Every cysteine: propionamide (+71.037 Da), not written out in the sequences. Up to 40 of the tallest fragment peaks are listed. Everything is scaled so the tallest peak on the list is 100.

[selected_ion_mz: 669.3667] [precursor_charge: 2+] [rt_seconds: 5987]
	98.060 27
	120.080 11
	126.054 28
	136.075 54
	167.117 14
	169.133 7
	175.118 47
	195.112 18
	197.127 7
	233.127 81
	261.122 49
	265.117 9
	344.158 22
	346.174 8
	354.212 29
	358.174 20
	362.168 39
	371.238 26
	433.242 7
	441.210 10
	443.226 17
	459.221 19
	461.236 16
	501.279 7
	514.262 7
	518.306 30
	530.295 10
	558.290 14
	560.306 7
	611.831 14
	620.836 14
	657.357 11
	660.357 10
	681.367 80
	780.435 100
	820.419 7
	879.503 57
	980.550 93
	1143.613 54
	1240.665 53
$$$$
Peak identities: 120.080 is imm F; 136.075 is imm Y; 167.117 is a2; 169.133 is PV-CO internal; 175.118 is y1; 195.112 is b2; 197.127 is PV internal; 233.127 is PY-CO internal; 261.122 is PY internal; 265.117 is YT internal; 344.158 is PYT-H2O internal; 354.212 is y3-NH3; 358.174 is b3; 362.168 is PYT internal; 371.238 is y3; 441.210 is b4-H2O; 459.221 is b4; 461.236 is PYTV internal; 501.279 is y4-NH3; 518.306 is y4; 530.295 is a5; 558.290 is b5; 560.306 is PYTVV internal; 611.831 is y10-H2O(2+); 620.836 is y10(2+); 657.357 is b6; 660.357 is parent-H2O(2+); 681.367 is y5; 780.435 is y6; 820.419 is b7; 879.503 is y7; 980.550 is y8; 1143.613 is y9; 1240.665 is y10
Putative IDs:
  PPYTVVYFPVR (99%)
Elemental formula: C67H96N14O15
Cleavages seen: 9 of 10
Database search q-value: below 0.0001
From protein: Glutathione S-transferase P (GSTP1, P09211)
Organism: Homo sapiens
Neutral mass: 1336.719 Da

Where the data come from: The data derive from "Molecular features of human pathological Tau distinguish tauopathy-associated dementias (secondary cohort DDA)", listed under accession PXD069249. Sample: Homo sapiens. Experimental condition: material: brain tissue, Brodmann area 39; extract: sarkosyl-insoluble fraction; clinical group: corticobasal degeneration. Enzymatic digestion was performed using trypsin. Acquired on Q Exactive HF with HCD.